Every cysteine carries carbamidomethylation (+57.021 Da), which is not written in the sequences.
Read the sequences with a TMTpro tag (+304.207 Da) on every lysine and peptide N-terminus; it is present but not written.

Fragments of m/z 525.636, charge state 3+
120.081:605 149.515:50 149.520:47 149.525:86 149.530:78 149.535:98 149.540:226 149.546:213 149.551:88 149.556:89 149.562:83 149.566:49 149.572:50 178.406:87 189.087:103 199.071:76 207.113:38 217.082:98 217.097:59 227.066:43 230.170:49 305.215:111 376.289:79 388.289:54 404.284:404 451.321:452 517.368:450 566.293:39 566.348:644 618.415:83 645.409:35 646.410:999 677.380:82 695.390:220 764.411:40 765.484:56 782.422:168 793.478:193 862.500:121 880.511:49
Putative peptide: VIEFSEDK (0.99)
Modified residues: only the fixed ones
Chemical formula: C59[13C]14H117N11[15N]4O22
Theoretical neutral mass: 1573.8849 Da
Intensity explained: 76%
Protein match: Tight junction-associated protein 1 (TJAP1, Q5JTD0)
Location: 331-338
Species: Homo sapiens
Order not fixed by the main ion series: none
Assigned peaks: imm(F) 120.081, internal-SE-28 189.087, internal-SE-18 199.071, internal-SE 217.082, whole tag 305.215, a1 376.289, b1 404.284, y1 451.321, b2 517.368, y2 566.348, a3 618.415, b3 646.410, y3-18 677.380, y3 695.390, y4-18 764.411, a4 765.484, y4 782.422, b4 793.478, b5-18 862.500, b5 880.511

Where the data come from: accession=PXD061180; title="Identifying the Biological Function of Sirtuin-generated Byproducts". This sample is of Homo sapiens origin. Experimental condition: strain: HCT116; material: cell lysate; extract: soluble fraction after 48-58 °C heat gradient; multiplexed treatments: water control, O-acetyl-ADP-ribose, ADP-ribose, nicotinamide, NAD, AMP (1 mM each). Proteins were digested with trypsin. Fragment spectra were generated by HCD and measured on Orbitrap Fusion Lumos.